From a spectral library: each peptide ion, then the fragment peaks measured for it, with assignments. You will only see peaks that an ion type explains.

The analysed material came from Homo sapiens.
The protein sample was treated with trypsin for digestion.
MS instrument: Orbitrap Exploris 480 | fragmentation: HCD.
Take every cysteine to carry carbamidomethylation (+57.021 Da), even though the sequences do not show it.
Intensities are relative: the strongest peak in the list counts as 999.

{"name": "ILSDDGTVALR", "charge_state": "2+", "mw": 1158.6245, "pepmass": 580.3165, "mz": [158.0931, 173.1282, 175.1185, 199.1801, 201.1226, 203.0657, 227.1750, 271.1785, 288.2048, 314.2073, 359.2398, 431.1763, 458.2320, 458.3047, 458.7264, 467.2304, 514.7673, 559.3605, 571.3099, 616.3770, 684.3212, 731.4045, 846.4282, 915.4555, 933.4626, 1028.5465, 1046.5447], "abundance": [10, 18, 68, 450, 24, 12, 186, 15, 16, 23, 30, 11, 12, 46, 10, 11, 27, 19, 35, 136, 12, 120, 136, 29, 999, 15, 136], "ion": ["y_1-NH3", "int. LS-CO", "y_1", "a_2", "int. LS", "int. SD", "b_2", "y_2-NH3", "y_2", "b_3", "y_3", "int. LSDD", "y_9-H2O²⁺", "y_4", "y_9-NH3²⁺", "y_9²⁺", "y_10-H2O²⁺", "y_5", "precursor-H2O²⁺", "y_6", "b_7-H2O", "y_7", "y_8", "y_9-H2O", "y_9", "y_10-H2O", "y_10"]}
Certainty: confident, 99%

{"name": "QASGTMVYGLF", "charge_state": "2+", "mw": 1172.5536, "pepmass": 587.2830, "mz": [120.0806, 136.0755, 143.1176, 166.0860, 171.1125, 200.1033, 221.0919, 279.1695, 320.1593, 334.1768, 336.1908, 389.1849, 427.1900, 428.1785, 445.2028, 499.2540, 558.2336, 559.2185, 576.2435, 647.3127, 657.3004, 658.2901, 675.3130, 820.3672, 838.3763, 877.3834, 895.3972, 990.4766], "abundance": [814, 845, 296, 999, 176, 70, 196, 232, 63, 114, 48, 41, 46, 83, 48, 66, 206, 128, 232, 70, 349, 203, 593, 68, 43, 346, 337, 46], "ion": ["imm(F)", "imm(Y)", "int. GL-CO", "y_1", "int. GL", "b_2", "int. YG", "y_2", "int. VYG", "int. YGL", "y_3", "int. GTMV", "b_5-H2O", "b_5-NH3", "b_5", "y_4", "b_6-H2O", "b_6-NH3", "b_6", "a_7", "b_7-H2O", "b_7-NH3", "b_7", "b_8-H2O", "b_8", "b_9-H2O", "b_9", "b_10-H2O"]}
Certainty: confident, 99%